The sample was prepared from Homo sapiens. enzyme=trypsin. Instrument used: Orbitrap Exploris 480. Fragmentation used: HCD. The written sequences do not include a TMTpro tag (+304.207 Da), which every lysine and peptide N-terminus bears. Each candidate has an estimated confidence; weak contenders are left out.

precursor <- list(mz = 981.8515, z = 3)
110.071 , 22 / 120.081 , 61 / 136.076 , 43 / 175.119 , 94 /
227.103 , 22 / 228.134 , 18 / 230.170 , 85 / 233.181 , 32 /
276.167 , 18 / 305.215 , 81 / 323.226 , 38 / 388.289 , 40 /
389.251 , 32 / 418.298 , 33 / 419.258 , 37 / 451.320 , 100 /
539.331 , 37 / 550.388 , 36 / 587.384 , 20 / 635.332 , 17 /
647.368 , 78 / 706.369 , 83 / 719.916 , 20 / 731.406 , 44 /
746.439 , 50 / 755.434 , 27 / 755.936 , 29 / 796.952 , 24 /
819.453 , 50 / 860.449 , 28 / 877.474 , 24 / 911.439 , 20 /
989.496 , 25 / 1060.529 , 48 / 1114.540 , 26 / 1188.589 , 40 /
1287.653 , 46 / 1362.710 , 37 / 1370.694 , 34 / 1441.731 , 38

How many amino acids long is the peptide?
Its length is 21 residues.

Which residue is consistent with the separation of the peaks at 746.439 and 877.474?
Taking the difference yields 131.035, in agreement with methionine (M), residue mass 131.040.

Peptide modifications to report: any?
Yes, the peptide bears oxidation on M9.

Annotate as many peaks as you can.
y1+ +R 175.119
y2+ +T 276.167
y3+ +I 389.251
y7+ 731.406
y8+ +E 860.449
y9+ +E 989.496
y10+ +A 1060.529
y11+ +Q 1188.589
y12+ +V 1287.653
b1+ +N 419.258
b3+ +LD 647.368
b4+ +V 746.439
b5+ +M 877.474
b7++ +KE 719.916
b8++ +A 755.434
y12-H2O++ 635.332
y13-CH4SO+ 1370.694
y14-CH4SO+ 1441.731
whole tag 305.215
b8++ isotope 755.936

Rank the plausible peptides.
NLDVMKEAM(+15.99)VQAEEAAAEITR 0.99

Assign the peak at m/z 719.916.
m/z 719.916 is assigned as b7++, that is, the first 7 residues (NLDVMKE), charge 2+.

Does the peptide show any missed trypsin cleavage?
1 (after K6).

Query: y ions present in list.
y1, y2, y3, y7, y8, y9, y10, y11 and y12.

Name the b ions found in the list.
b1, b3, b4, b5, b7 and b8.